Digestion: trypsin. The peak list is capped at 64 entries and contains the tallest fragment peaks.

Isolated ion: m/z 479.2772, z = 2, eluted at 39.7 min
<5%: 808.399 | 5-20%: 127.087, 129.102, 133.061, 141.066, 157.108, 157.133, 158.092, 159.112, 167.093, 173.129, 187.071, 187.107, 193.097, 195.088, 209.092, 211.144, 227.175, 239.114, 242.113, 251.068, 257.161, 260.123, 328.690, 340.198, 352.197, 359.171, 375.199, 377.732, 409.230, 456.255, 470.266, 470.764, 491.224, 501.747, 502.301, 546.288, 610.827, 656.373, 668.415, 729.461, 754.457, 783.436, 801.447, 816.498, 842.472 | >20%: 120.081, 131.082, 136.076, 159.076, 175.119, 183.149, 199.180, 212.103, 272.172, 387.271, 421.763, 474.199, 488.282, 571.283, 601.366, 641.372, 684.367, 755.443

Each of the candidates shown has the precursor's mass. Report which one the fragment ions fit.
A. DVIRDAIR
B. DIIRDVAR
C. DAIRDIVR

Answer C: DAIRDIVR. Matched fragment ions of the b and y series: 3 for A, 3 for B and 9 for C.

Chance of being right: 0.99
Explained peaks:
175.119,y1
387.271,y3
502.301,y4
421.763,y7++
187.071,b2
456.255,b4
571.283,b5
684.367,b6
783.436,b7
157.108,y1-H2O
158.092,y1-NH3
257.161,y2-NH3
641.372,y5-NH3
754.457,y6-NH3
377.732,y6-NH3++
159.076,a2
656.373,a6
755.443,a7
470.764,p-NH3++